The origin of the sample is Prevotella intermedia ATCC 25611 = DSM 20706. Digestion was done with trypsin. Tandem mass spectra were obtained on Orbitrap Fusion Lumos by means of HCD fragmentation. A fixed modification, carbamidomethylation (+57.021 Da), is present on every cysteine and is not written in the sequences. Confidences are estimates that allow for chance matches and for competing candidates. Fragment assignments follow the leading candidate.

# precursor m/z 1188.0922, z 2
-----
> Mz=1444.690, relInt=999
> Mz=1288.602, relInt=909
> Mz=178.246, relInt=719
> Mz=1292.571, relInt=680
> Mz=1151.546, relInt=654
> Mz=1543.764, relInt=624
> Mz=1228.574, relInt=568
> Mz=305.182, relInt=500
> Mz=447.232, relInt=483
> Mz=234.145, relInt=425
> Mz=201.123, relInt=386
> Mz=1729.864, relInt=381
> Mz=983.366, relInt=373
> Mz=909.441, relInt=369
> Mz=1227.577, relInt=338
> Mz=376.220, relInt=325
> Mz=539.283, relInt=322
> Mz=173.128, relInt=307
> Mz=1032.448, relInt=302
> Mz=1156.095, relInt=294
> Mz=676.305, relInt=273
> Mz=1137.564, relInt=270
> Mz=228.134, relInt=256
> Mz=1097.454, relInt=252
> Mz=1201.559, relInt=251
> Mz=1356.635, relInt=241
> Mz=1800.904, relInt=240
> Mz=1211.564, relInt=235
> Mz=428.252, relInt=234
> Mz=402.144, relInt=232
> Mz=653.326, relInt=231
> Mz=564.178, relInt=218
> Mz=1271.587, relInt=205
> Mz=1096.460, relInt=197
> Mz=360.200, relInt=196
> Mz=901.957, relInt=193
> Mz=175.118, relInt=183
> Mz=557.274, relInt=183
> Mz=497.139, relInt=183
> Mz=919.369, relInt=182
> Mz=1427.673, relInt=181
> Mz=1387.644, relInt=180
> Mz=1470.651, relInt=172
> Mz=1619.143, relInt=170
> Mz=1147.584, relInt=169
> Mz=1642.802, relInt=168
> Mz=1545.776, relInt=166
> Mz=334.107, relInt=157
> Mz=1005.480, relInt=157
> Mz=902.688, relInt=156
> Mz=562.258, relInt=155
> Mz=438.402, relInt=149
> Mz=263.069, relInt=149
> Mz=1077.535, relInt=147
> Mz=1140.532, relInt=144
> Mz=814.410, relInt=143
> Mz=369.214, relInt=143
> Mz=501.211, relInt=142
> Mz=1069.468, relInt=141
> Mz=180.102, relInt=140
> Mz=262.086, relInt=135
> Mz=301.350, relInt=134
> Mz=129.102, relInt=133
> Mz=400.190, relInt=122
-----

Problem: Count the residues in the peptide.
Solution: 24 residues long.

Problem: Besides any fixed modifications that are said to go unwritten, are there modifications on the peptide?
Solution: Yes, modified as follows: oxidation on M5.

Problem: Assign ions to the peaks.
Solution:
y1-H2O+ 129.102
a2+ 173.128
b2+ 201.123
int. IN 228.134
y2+ 234.145
int. NM[+15.9949] 262.086
y3+ 305.182
y4+ 376.220
b4+ 428.252
y5+ 539.283
b5-H2O+ 557.274
y6+ 653.326
b8-H2O+ 814.410
y9+ 909.441
y12+ 1151.546
prec-CH4SO++ 1156.095
y13-NH3+ 1271.587
y13+ 1288.602
y15-NH3+ 1427.673
y15+ 1444.690
y16+ 1543.764
y18+ 1729.864
y19+ 1800.904

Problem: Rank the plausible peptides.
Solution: SIINM[+15.9949]ASVVGVHGNAGQANYAASK
Certainty: near certain

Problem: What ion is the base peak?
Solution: m/z 1444.690 represents y15+, namely the last 15 residues (GVHGNAGQANYAASK), charge 1+.

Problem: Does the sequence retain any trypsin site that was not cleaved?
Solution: No missed sites.

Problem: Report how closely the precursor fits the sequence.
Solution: Calc. m/z 1188.0922, error 0.0 ppm.